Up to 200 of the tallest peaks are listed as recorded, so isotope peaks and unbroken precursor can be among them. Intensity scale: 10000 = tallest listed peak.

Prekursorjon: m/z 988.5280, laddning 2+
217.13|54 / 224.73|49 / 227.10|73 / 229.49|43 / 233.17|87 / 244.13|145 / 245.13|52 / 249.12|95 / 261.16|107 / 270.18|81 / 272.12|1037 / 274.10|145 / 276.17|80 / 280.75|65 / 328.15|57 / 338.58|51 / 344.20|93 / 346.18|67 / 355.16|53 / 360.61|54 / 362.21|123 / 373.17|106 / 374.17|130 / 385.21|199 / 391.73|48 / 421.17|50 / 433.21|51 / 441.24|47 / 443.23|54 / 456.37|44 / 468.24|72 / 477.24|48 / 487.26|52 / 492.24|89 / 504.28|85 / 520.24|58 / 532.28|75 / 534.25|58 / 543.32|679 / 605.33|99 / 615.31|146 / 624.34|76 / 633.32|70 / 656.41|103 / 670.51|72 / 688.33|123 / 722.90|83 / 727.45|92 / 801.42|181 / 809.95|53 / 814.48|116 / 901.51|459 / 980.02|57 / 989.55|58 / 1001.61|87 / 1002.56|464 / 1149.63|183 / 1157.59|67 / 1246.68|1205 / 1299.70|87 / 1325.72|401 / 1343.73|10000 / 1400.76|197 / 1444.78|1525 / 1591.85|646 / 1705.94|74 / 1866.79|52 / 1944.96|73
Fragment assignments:
261.16,y2
362.21,y3
633.32,y6
1343.73,b12
1400.76,b13
244.13,y2-17
344.20,y3-18
615.31,y6-18
1325.72,b12-18
980.02,precursor-17(2+)
270.18,internal-LVG
272.12,internal-VGD
373.17,internal-GDVT
385.21,internal-LVGD
ID: QKANEVSKM[Oxidation]VLVGDVTNK
Estimated confidence: 0.60

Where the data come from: Sample source (organism): Saccharomyces cerevisiae. Sample details: material: affinity pull-down eluate. Digestion was done with trypsin. Data were collected on Orbitrap Fusion Lumos. Multiply charged fragments may be listed at their singly charged m/z, since the data were charge-deconvoluted.